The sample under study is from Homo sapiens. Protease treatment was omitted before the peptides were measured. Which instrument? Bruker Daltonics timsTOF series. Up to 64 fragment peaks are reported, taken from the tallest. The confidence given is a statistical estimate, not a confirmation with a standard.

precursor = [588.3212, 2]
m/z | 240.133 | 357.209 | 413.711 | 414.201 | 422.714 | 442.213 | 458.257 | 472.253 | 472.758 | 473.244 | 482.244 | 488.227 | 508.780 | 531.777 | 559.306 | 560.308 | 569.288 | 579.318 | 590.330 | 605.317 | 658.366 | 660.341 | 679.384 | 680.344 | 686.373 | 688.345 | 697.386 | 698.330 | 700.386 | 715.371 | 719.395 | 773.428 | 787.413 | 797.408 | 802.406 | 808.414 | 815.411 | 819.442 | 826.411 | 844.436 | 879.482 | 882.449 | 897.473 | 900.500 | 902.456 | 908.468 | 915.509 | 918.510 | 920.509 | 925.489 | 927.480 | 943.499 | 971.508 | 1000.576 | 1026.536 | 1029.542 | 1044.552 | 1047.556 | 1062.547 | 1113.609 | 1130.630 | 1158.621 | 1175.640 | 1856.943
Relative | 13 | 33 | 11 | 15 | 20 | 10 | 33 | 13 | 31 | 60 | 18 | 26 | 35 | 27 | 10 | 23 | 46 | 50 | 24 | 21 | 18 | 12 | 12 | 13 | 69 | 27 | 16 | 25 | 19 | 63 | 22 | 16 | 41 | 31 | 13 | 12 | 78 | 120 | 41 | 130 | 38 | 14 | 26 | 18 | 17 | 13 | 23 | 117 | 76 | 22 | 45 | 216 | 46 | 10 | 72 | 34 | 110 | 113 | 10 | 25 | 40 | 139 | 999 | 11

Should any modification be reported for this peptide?
No reportable modification.

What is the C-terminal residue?
Leucine or isoleucine, symbol L/I.

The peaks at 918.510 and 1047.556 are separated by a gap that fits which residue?
gap=129.046; residue=glutamate (E); residue mass=129.043

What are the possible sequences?
  KEVTEKEVTL, very high

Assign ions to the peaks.
240.133 b2-H2O; 357.209 b3; 413.711 b7-H2O++; 414.201 b7-NH3++; 422.714 b7++; 458.257 b4; 472.253 b8++; 488.227 int. TEKE; 569.288 b5-H2O; 579.318 precursor-H2O++; 697.386 b6-H2O; 700.386 y6-H2O; 802.406 y7-NH3; 819.442 y7; 826.411 b7-H2O; 844.436 b7; 900.500 y8-H2O; 915.509 a8; 918.510 y8; 925.489 b8-H2O; 943.499 b8; 1026.536 b9-H2O; 1029.542 y9-H2O; 1044.552 b9; 1047.556 y9; 1175.640 precursor

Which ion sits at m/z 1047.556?
Identity of m/z 1047.556: y9 - the last 9 residues (EVTEKEVTL), charge 1+.

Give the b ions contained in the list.
b3, b4, b7, b8 and b9.

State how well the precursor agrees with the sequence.
Theory gives m/z 588.3295; the error is then -14.2 ppm.

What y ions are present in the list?
y7, y8 and y9.